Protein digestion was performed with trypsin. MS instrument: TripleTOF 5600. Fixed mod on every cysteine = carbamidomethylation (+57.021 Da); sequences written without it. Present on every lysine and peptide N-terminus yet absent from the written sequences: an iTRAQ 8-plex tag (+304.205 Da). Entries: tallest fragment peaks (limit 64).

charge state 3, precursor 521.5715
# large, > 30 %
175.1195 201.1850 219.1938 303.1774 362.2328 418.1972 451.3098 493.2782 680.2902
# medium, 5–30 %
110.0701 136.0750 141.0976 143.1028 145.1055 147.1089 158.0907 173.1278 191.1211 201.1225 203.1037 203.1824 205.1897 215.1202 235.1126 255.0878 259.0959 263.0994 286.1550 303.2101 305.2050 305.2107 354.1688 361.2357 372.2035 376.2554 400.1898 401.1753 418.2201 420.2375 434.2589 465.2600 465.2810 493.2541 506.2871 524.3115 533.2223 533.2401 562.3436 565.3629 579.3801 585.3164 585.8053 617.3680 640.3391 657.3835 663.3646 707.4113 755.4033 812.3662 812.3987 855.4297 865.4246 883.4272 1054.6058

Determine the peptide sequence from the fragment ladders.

Given a precursor m/z of 521.5715 and a charge of 3+, the neutral mass equals 1561.693 Da.

y ions: C-terminus first, starting mass water plus a proton (19.018):
y1 175.1195: +156.1017 = R
y ion 303.1774: +128.0579 = a gap (could be Q, or A + G, in either order)
y ion 418.1972: +115.0198 = a mass that would fit D
y ion 533.2401: +115.0429 = D
y ion 680.2902: +147.0501 = F
From the last y ion to the whole peptide (MH+): 882.41 = residues not identified by this step

b-ion series, N-terminus onward, starting at 1.007 (a proton):
b1 362.2328: +361.2255 = G with the terminal +304.21
b2 493.2782: +131.0454 = M
b3 640.3391: +147.0609 = F
b5 812.3987: +172.0596 = a gap (could be D + G, in either order)
b6 883.4272: +71.0285 = A

The steps fix GMF[172.0596 Da]AFD[115.0198 Da][128.0579 Da]R, where a mass stands for residues that they leave open.

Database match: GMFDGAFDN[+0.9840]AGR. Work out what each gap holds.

172.0596 = DG (calculated 172.048)
115.0198 = N[+0.9840] (calculated 115.027)
128.0579 = AG (calculated 128.059)
The peptide's calculated mass is 1561.714 Da.

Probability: 0.99
Annotated peaks: {"362.2328": "b1+", "303.1774": "y3+", "418.1972": "y4+", "493.2782": "b2+", "175.1195": "y1+", "680.2902": "y6+", "305.2107": "whole tag", "812.3987": "b5+", "533.2401": "y5+", "465.2810": "a2+", "158.0907": "y1-NH3+", "215.1202": "y2-NH3+", "286.1550": "y3-NH3+", "865.4246": "b6-H2O+", "855.4297": "a6+", "401.1753": "y4-NH3+", "640.3391": "b3+", "400.1898": "y4-H2O+", "883.4272": "b6+"}